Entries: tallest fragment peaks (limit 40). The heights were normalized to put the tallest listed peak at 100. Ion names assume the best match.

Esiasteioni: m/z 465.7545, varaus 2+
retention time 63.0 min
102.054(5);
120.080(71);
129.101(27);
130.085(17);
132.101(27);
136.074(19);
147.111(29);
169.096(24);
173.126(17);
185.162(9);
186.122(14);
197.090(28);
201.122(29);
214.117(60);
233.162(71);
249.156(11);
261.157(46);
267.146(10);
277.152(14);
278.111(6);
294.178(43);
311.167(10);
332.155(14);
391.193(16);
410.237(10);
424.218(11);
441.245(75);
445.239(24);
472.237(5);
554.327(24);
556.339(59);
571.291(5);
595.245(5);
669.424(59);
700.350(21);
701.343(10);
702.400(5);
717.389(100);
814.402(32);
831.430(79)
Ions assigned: 147.111 -> y1 +K, 294.178 -> y2 +F, 441.245 -> y3 +F, 554.327 -> y4 +I, 717.389 -> y5 +Y, 831.430 -> y6 +N, 214.117 -> b2 +VN, 129.101 -> y1-H2O, 130.085 -> y1-NH3, 277.152 -> y2-NH3, 424.218 -> y3-NH3, 814.402 -> y6-NH3, 197.090 -> b2-NH3, 186.122 -> a2, 233.162 -> int. IF-CO, 261.157 -> int. IF, 278.111 -> int. NY, 391.193 -> int. NYI, 120.080 -> imm F, 136.074 -> imm Y
Best candidate: VNYIFFK - high, 99%
Modifications: none; Monoisotopic mass: 929.5011 Da; Mass error: -7.1 ppm; Intensity explained: 69%

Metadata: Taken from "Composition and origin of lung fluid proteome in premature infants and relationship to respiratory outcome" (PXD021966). The sample was sourced from Homo sapiens. Recorded for this sample: material: tracheal aspirate; clinical group: intubated premature infant with lung injury. Protein digestion was performed with trypsin. Instrument: Q Exactive, HCD.